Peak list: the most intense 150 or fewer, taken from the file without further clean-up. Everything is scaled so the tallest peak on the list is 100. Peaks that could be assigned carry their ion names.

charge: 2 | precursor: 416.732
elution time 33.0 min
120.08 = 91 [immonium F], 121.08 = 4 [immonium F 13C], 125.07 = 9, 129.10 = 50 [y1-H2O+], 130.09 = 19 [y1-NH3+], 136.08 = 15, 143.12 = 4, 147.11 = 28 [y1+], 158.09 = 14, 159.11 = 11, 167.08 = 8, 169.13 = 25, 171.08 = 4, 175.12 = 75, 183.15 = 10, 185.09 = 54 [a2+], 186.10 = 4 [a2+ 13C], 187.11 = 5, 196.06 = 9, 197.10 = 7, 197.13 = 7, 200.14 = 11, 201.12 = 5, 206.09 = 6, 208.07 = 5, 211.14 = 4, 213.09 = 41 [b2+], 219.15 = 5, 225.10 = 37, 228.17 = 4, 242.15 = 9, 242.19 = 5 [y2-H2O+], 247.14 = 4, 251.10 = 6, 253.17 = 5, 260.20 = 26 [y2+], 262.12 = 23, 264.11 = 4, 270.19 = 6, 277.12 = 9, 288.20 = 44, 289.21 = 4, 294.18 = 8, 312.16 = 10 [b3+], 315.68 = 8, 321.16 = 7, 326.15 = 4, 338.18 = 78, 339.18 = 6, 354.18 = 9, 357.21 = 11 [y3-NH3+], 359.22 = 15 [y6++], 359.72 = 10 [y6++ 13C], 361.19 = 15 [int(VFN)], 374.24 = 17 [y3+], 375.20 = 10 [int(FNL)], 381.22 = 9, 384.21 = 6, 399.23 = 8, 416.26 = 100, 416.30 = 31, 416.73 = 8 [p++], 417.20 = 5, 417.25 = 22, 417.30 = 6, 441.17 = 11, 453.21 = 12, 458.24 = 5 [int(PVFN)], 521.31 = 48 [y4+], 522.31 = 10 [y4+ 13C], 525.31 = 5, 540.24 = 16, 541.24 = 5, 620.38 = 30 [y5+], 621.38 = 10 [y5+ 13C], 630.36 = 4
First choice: DPVFNLK (99%)
Calculated monoisotopic mass: 831.4491 Da
Bonds covered: 6 of 6
Organism: Mus musculus
Measured neutral mass: 831.449 Da
Order not shown by the fragments: none

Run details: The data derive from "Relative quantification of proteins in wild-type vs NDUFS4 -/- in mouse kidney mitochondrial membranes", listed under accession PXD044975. Taxonomy: Mus musculus. Sample conditions: material: kidney mitochondrial membranes; genotype: wild type; health: healthy; time: age 4-5 weeks. Enzyme used for proteolysis: trypsin. Fragmentation by HCD; spectra measured on Q Exactive HF.